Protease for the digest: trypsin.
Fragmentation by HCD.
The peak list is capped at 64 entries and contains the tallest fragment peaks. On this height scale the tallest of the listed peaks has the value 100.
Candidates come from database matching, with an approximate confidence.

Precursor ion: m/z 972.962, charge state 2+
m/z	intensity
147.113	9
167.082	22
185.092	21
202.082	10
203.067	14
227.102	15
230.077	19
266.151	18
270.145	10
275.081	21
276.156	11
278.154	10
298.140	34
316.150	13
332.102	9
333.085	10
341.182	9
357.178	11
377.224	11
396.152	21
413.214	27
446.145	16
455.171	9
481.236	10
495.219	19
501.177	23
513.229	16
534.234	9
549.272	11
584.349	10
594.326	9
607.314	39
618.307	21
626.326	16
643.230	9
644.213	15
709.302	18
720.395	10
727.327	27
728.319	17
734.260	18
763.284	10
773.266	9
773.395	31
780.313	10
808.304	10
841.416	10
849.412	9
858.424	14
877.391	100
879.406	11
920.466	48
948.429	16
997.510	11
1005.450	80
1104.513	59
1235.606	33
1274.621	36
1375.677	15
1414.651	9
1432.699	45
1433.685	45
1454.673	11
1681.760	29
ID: NDPSVGTGIVGAPAC(cam)GDVMK
Match probability: 99%
Other candidates: none
Mods: carbamidomethylation on C15
Elemental formula: C80H133N23O29S2
Calculated monoisotopic mass: 1943.9081 Da
Intensity explained: 49%
Backbone bonds with an ion: 14 of 19
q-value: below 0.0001
Order not fixed by the main ion series: N1-D2, P3-V5, P13-A14, G16-D17
Matched peaks: 877.391 y8, 1005.450 y10, 1104.513 y11, 1432.699 y15, 1274.621 y13, 501.177 int PAC(cam)GD, 167.082 int PS-H2O, 185.092 int PS, 396.152 b4-H2O, 495.219 b5-H2O, 230.077 b2, 709.302 y6, 728.319 b8, 948.429 y9, 513.229 b5, 1375.677 y14, 858.424 y18++, 377.224 y3, 997.510 b11, 549.272 y5, 333.085 int C(cam)GD, 202.082 a2, 278.154 y2, 841.416 b9, 147.113 y1, 849.412 y18-H2O++, 341.182 int PSVG